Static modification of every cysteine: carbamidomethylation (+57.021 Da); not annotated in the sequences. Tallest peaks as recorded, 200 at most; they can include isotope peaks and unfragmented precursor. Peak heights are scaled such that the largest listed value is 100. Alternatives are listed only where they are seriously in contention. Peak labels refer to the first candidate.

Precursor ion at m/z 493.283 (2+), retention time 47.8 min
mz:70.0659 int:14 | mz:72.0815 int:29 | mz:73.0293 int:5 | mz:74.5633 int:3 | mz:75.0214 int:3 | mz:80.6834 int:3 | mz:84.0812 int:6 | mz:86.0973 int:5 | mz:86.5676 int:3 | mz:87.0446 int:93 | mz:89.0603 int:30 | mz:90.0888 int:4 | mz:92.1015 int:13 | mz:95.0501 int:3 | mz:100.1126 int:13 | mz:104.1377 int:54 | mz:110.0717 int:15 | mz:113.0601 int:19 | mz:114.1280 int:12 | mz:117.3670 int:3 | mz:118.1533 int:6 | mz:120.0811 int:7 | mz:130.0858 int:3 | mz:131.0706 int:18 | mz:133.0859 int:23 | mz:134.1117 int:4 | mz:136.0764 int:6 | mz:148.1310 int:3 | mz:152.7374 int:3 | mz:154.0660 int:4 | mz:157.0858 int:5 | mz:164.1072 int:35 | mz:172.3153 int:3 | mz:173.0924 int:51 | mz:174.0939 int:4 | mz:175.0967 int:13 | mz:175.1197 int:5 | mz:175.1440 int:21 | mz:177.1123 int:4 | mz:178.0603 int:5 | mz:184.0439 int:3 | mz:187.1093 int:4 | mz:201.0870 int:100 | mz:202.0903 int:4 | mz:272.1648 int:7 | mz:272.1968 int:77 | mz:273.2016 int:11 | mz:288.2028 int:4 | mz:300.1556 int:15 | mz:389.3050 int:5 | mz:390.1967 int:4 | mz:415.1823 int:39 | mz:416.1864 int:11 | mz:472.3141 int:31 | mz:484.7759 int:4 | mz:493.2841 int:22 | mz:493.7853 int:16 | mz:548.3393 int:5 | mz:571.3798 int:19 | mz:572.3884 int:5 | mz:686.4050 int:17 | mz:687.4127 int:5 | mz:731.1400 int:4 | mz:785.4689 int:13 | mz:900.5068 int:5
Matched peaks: imm P = 70.0659; imm V = 72.0815; imm L/I = 86.0973; y1 = 175.1197; a3 = 272.1968; a3 13C = 273.2016; precursor-NH3²⁺ = 484.7759; precursor²⁺ = 493.2841; precursor²⁺ 13C = 493.7853
Ranking: {"VTVN[Deamidated]VLSPR": "40%"}

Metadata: In terms of species, the sample is from Homo sapiens. The enzyme used for digestion was trypsin. Which fragmentation method? HCD.